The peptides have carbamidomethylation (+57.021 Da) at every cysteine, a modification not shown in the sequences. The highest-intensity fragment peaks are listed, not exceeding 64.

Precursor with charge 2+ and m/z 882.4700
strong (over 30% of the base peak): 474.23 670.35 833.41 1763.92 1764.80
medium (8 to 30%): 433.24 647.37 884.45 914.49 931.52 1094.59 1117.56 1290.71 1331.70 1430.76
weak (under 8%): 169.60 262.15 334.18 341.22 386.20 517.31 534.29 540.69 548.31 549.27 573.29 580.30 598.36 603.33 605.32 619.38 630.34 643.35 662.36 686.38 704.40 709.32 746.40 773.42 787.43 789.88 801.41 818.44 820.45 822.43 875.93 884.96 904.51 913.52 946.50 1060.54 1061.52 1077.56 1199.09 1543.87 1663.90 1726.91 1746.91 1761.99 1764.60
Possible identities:
1. GYLVK[hydroxyisobutyryl]GNIYPVPDSR	0.90
Mods: hydroxyisobutyrylation on K5 | Bond coverage: 10 of 14 | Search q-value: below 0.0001 | Protein: L-2-hydroxyglutarate dehydrogenase, mitochondrial (L2hgdh, Q91YP0) | Position in protein: 294-308 | Protein's organism: Mus musculus | Order taken from the database: G1-L3, P12-D13, S14-R15
Fragment assignments:
* 262.15 = y2
* 334.18 = b3
* 433.24 = b4
* 474.23 = y4
* 573.29 = y5
* 619.38 = a5
* 647.37 = b5
* 670.35 = y6
* 686.38 = b6-H2O
* 704.40 = b6
* 801.41 = b7-NH3
* 818.44 = b7
* 833.41 = y7
* 913.52 = b8-H2O
* 914.49 = b8-NH3
* 931.52 = b8
* 946.50 = y8
* 1060.54 = y9
* 1077.56 = b9-NH3
* 1094.59 = b9
* 1117.56 = y10
* 1290.71 = b11
* 1331.70 = y11
* 1430.76 = y12
* 1763.92 = precursor

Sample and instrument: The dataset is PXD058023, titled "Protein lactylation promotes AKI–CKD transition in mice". Source species: Mus musculus. Sample details: material: kidney. The enzyme used for digestion was trypsin. Acquisition was done on timsTOF Pro. Note that fragments of known charge are reported as if singly charged.